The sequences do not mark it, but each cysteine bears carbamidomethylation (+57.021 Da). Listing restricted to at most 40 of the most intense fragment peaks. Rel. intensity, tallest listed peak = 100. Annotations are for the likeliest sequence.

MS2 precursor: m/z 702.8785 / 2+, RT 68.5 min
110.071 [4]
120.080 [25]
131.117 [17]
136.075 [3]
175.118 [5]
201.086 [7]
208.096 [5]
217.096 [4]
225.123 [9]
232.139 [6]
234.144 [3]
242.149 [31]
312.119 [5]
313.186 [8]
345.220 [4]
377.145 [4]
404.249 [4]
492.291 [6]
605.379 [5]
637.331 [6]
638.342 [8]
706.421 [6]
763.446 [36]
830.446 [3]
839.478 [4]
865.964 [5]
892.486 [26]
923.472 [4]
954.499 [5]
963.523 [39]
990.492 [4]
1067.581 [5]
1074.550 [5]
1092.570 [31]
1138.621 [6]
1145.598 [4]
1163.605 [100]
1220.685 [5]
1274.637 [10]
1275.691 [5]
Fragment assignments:
mz,ion
175.118,y1
232.139,y2
345.220,y3
492.291,y4
605.379,y5
706.421,y6
763.446,y7
892.486,y8
963.523,y9
1092.570,y10
1163.605,y11
242.149,b2
313.186,b3
1074.550,y10-H2O
1145.598,y11-H2O
1274.637,y12-NH3
637.331,y12-H2O 2+
225.123,b2-NH3
201.086,AE internal
120.080,Imm-F
Interpretation: LQAEAEGTIFLGR
Certainty: confident, 99%
Molecular formula: C62H101N17O20
Matched intensity: 78%
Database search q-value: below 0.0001
Protein: Rhoptry neck protein 2 (RON2, B6KV60)
Protein's organism: Toxoplasma gondii
Another precursor seems to contribute: FNDAGLDVHAIDLQGHGLSK, 3+, precursor 703.02. Ions: y2 234.144, b3 377.145, y4 404.249, y9 954.499, y10 1067.581, y11 1138.621

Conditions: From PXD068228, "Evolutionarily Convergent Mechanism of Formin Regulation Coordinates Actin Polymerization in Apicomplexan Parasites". The sample was prepared from Toxoplasma gondii ME49. Experimental condition: strain: ME49; extract: in-gel tryptic digest. The sample was digested using trypsin. The experiment used Orbitrap Eclipse as its mass spectrometer.